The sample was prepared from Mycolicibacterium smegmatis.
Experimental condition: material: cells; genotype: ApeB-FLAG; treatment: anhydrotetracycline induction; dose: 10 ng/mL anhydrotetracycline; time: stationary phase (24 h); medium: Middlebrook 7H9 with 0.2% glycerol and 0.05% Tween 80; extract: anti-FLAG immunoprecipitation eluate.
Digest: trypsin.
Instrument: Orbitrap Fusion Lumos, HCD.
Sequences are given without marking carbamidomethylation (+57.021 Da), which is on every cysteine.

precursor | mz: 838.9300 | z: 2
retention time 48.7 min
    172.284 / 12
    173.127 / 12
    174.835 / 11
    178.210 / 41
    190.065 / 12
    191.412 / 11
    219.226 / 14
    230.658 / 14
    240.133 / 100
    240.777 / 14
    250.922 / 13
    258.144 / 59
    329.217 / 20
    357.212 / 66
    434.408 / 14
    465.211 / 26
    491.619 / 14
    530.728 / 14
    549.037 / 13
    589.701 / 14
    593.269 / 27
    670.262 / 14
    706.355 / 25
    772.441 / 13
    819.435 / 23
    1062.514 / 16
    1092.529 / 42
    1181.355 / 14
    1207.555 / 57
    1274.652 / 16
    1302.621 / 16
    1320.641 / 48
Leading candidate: GSIVIDGTDILQCSAK [99%]
PTMs: only the fixed ones | Elemental formula: C70H121N19O26S | Calculated mass: 1675.8451 Da | Precursor mass error: +0.2 ppm | Neutral mass: 1675.845 Da | Residues whose order the peaks leave open: G1-I3, G7-D9, C13-K16
Peak assignments:
b3-H2O: 240.133
b3: 258.144
a4: 329.217
b4: 357.212
y4: 465.211
y5: 593.269
y6: 706.355
y7: 819.435
y10: 1092.529
y11: 1207.555
y12-H2O: 1302.621
y12: 1320.641